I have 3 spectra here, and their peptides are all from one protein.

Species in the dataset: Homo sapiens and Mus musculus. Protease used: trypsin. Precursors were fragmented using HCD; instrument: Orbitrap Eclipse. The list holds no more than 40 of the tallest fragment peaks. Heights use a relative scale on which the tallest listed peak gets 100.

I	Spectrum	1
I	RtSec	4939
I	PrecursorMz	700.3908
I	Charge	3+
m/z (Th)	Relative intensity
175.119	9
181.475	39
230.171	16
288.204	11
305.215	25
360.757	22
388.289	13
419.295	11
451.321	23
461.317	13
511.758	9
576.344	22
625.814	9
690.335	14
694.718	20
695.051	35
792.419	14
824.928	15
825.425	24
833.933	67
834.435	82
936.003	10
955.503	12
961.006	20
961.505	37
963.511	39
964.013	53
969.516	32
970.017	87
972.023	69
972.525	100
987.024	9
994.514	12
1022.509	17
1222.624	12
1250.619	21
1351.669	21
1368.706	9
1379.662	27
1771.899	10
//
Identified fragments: 451.321: y1 +K(tmtpro); 360.757: y3++ +LR; 461.317: b1 +(tmtpro)-R; 576.344: b2 +D; 792.419: b4 +SE; 1022.509: b6 +TE; 511.758: b6++; 1250.619: b8 +VE; 625.814: b8++; 1379.662: b9 +E; 690.335: b9++; 824.928: b11++ +LR; 994.514: a6; 1222.624: a8; 1351.669: a9; 694.718: prec-NH3+++; 305.215: intact tag; 695.051: prec-NH3+++ iso1; 825.425: b11++ iso1
Best hit: (tmtpro)-RDSETEVEELRK(tmtpro)
Reliability: 0.99

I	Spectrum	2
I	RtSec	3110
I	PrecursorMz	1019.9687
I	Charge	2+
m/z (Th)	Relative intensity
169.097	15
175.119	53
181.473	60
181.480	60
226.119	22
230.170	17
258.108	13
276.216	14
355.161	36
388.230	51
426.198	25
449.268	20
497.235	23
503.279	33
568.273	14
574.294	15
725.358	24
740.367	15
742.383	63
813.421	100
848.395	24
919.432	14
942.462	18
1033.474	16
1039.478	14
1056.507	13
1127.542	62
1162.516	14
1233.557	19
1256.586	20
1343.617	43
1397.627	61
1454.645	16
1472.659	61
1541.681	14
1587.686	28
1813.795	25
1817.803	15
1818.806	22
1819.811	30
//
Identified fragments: 175.119: y1 +R; 388.230: y4 +AAA; 574.294: y6 +GE; 742.383: y8 +PA; 813.421: y9 +A; 942.462: y10 +E; 1056.507: y11 +N; 1127.542: y12 +A; 1256.586: y13 +E; 1343.617: y14 +S; 1472.659: y15 +E; 1587.686: y16 +D; 725.358: y8-NH3; 1039.478: y11-NH3; 1454.645: y15-H2O; 503.279: b2-CH4SO; 848.395: b5-CH4SO; 919.432: b6-CH4SO; 1033.474: b7-CH4SO; 1162.516: b8-CH4SO; 1233.557: b9-CH4SO; 169.097: internal AP; 226.119: internal PAG; 258.108: internal AGE; 355.161: internal PAGE; 426.198: internal PAGEA; 497.235: internal PAGEAA
Best hit: (tmtpro)-M(ox)DESEANEAPAGEAAAR
Reliability: 0.99

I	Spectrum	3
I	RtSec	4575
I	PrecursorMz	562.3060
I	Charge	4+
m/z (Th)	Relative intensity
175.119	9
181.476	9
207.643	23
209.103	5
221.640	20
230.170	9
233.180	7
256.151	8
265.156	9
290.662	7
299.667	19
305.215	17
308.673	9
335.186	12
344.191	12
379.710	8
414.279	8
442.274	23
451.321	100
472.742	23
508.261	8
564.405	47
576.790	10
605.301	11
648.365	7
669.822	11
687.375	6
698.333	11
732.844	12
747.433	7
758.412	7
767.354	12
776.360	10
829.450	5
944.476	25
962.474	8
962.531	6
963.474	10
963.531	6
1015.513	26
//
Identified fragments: 451.321: y1 +K(tmtpro); 564.405: y2 +L; 442.274: b1 +(tmtpro)-H; 221.640: b1++; 265.156: b2++ +S; 308.673: b3++ +S; 687.375: b4 +A; 344.191: b4++; 758.412: b5 +A; 379.710: b5++; 829.450: b6 +A; 944.476: b7 +D; 472.742: b7++; 1015.513: b8 +A; 508.261: b8++; 576.790: b9++ +H; 605.301: b10++ +G; 669.822: b11++ +E; 698.333: b12++ +G; 256.151: b2-H2O++; 299.667: b3-H2O++; 335.186: b4-H2O++; 732.844: b13-H2O++; 776.360: b14-H2O++; 414.279: a1; 209.103: internal AH; 305.215: intact tag
Best hit: (tmtpro)-HSSAAADAHGEGSSLLK(tmtpro)
Reliability: 0.99

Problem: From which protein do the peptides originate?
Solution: Oxidation resistance protein 1 (Oxr1, Q4KMM3, Mus musculus).

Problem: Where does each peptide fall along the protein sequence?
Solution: RDSETEVEELRK (486-497), HSSAAADAHGEGSSLLK (524-540), MDESEANEAPAGEAAAR (626-642).

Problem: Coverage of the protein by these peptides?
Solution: They cover 5% of the protein, 46 of its 866 residues.